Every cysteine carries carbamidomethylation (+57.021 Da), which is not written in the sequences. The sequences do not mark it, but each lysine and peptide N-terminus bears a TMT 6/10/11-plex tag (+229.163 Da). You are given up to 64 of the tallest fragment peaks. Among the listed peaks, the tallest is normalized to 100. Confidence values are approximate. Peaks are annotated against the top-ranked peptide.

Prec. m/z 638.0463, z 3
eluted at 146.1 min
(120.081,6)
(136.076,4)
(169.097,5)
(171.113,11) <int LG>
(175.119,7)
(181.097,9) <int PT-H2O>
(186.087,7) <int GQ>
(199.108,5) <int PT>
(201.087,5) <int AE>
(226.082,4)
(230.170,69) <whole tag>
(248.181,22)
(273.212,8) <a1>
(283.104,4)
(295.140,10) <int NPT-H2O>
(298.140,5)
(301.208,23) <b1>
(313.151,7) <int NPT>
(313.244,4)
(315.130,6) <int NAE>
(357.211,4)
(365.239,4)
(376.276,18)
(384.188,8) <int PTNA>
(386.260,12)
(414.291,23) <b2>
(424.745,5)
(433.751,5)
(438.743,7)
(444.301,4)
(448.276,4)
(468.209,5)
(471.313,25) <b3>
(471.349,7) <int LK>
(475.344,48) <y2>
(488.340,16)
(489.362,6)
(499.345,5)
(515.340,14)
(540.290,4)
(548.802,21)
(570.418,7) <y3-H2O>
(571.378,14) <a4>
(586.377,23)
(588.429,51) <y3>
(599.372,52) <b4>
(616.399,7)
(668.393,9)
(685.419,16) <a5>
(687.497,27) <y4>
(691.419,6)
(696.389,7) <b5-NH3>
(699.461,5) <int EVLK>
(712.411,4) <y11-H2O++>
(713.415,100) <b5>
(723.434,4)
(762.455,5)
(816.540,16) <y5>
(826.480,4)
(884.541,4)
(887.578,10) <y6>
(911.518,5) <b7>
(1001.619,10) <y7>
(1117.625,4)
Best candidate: ALGQNPTNAEVLKV [firm]
Modified residues: only the fixed ones
Elemental formula: C79[13C]8H148N20[15N]2O25
Monoisotopic mass: 1911.1195 Da
Matched intensity: 69%
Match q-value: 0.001
Neutral mass: 1911.117 Da
Stretches of unproven order: P6-T7, K13-V14

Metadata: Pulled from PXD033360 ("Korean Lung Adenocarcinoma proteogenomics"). Species of origin: Homo sapiens. Sample conditions: material: lung tissue; clinical group: never-smoker lung adenocarcinoma without EGFR or ALK alteration; extract: tryptic peptides, high-pH reversed-phase fraction, global proteome; fraction: 23. Proteins were digested with trypsin. Data were collected with HCD fragmentation on Q Exactive.